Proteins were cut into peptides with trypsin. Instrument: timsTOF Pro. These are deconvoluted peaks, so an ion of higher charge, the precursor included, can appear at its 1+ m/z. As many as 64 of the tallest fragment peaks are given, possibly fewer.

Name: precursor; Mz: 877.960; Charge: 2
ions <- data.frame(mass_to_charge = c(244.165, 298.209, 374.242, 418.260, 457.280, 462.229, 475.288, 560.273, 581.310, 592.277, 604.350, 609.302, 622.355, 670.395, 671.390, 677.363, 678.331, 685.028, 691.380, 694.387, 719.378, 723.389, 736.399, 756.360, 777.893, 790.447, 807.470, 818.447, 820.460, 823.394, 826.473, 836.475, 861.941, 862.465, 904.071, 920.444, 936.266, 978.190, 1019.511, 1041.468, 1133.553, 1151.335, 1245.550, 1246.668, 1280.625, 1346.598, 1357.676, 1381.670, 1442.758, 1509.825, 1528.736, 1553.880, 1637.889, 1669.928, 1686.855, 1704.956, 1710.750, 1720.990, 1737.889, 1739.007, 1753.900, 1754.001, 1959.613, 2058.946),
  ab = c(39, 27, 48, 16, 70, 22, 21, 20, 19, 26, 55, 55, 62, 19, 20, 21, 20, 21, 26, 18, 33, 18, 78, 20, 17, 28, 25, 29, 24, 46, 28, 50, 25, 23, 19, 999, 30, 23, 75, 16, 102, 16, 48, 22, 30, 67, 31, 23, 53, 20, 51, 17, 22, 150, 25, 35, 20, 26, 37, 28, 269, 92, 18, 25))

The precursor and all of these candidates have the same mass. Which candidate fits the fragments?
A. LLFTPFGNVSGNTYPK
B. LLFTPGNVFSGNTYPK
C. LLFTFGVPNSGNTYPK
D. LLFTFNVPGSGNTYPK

It's D: LLFTFNVPGSGNTYPK. The matched b and y ions number 6 for A, 6 for B, 8 for C and 12 for D.

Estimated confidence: 99%
Assignments: 920.44 y9, 1133.55 y11, 736.40 b6, 1019.51 y10, 457.28 b4-H2O, 622.36 b5, 604.35 b5-H2O, 1528.74 y14, 374.24 b3, 823.39 y8, 244.17 y2, 719.38 b6-NH3, 1280.63 y12, 818.45 b7-NH3, 1381.67 y13, 462.23 TFNV internal, 475.29 b4, 756.36 y14-NH3^2+